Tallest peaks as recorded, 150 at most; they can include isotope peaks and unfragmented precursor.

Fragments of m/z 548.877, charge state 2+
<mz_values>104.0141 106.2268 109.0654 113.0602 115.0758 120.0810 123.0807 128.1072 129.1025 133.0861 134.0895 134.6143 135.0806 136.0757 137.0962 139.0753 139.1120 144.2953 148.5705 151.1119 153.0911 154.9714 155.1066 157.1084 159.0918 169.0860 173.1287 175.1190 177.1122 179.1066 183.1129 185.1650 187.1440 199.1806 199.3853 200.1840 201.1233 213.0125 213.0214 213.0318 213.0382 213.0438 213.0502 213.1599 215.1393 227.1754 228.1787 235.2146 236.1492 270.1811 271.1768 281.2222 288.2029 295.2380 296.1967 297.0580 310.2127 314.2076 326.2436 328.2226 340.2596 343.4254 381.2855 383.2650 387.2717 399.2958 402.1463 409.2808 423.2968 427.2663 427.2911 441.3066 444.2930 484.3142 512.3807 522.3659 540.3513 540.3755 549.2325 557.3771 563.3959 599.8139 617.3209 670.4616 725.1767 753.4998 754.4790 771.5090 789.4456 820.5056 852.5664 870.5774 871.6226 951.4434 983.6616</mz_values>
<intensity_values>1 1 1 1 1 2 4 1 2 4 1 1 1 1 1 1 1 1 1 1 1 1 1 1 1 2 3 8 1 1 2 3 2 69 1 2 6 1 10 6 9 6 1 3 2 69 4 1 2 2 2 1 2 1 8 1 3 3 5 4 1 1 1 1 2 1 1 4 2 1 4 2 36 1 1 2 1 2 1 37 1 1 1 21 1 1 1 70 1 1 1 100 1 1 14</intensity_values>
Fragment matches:
870.5774	y8
771.5090	y7
199.1806	a2
227.1754	b2
557.3771	y5
444.2930	y4
670.4616	y6
983.6616	y9
175.1190	y1
296.1967	int LVT-H2O
201.1233	int VT
326.2436	b3
427.2911	b4
409.2808	b4-H2O
228.1787	b2 isotope
328.2226	int TLL
314.2076	int LVT
185.1650	int LV-CO
213.1599	int LV
310.2127	int TLL-H2O
173.1287	int VT-CO
215.1393	int TL
200.1840	a2 isotope
387.2717	y3
187.1440	int TL-CO
522.3659	b5-H2O
288.2029	y2
271.1768	y2-NH3
540.3755	b5
183.1129	int VT-H2O
270.1811	int LGV
852.5664	y8-H2O
512.3807	a5
399.2958	a4
427.2663	y4-NH3
383.2650	int LLGV
753.4998	y7-H2O
540.3513	y5-NH3
754.4790	y7-NH3
157.1084	y1-H2O
Proposed sequence: ILVTLLGVLR
Chance of being right: 0.99
Modified residues: none
Matched intensity: 86%
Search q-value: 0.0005
Neutral mass: 1095.739 Da

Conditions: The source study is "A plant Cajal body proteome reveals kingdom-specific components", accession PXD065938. The material is from Nicotiana benthamiana. The study isolates plant Cajal bodies from Nicotiana benthamiana leaves by fluorescence-activated nuclei and particle sorting of coilin-GFP-labelled particles and profiles them by label-free proteomics against nuclear input and negative-control samples. TurboID proximity labelling with Cajal body proteins as baits, against free TurboID, complements the isolated proteome. The deposited runs are search-engine peak list partitions, each pooling spectra from all samples of one experiment. Conditions of this sample: material: leaf; extract: streptavidin-enriched biotinylated proteins; treatment: biotin labelling; method: Q Exactive HF, top7; pooled peak list. The protein sample was treated with trypsin for digestion. The peak lists were processed by MaxQuant, which moves fragments of known charge to their 1+ m/z.